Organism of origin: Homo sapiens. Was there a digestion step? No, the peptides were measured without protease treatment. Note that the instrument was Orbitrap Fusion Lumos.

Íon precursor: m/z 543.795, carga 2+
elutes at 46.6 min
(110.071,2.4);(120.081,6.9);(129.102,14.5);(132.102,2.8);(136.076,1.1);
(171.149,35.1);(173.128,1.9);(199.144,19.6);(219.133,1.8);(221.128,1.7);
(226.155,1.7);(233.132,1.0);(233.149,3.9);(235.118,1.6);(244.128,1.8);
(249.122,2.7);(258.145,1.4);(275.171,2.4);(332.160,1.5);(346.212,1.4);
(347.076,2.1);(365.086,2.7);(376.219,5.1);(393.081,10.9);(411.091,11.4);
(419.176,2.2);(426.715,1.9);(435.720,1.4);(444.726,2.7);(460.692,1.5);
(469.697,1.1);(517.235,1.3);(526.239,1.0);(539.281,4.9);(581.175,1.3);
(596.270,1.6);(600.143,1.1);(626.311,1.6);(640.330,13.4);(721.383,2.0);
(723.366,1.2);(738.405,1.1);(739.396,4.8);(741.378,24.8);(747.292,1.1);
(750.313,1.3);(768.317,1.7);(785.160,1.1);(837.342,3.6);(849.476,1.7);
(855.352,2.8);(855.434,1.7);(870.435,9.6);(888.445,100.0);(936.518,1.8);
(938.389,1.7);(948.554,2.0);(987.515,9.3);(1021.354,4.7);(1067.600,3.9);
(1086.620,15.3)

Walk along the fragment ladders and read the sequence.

The 2+ precursor at m/z 543.795 corresponds to a neutral mass of 1085.575 Da.

Starting from water plus a proton (19.018), the y series reads from the C-terminus:
y2 275.171: +256.153 = a mass that would fit K + Q
y3 376.219: +101.048 = T
y4 539.281: +163.062 = Y
y5 640.330: +101.049 = T
y6 741.378: +101.048 = T
y7 888.445: +147.067 = F
y8 987.515: +99.070 = V
From: last y ion; to: whole peptide (MH+); difference: 99.07 = V

Starting from a proton (1.007), the b series reads from the N-terminus:
b2 199.144: +198.137 = tentatively V + V
b3 346.212: +147.068 = F

Result: VVFTTYT{256.153}, incomplete where a mass is shown.

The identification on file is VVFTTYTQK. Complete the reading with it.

QK weighs 256.154, for the gap of 256.153.
Its calculated mass is 1085.576 Da, and the precursor gives 1085.575.

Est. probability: 0.99
Fragment assignments: 888.45 y7, 171.15 a2, 741.38 y6, 199.14 b2, 129.10 y1-H2O, 640.33 y5, 870.44 y7-H2O, 987.52 y8, 120.08 immonium F, 376.22 y3, 539.28 y4, 249.12 internal FT, 444.73 y7^2+, 275.17 y2, 221.13 internal FT-CO, 435.72 y7-H2O^2+, 346.21 b3, 258.15 y2-NH3, 723.37 y6-H2O, 136.08 immonium Y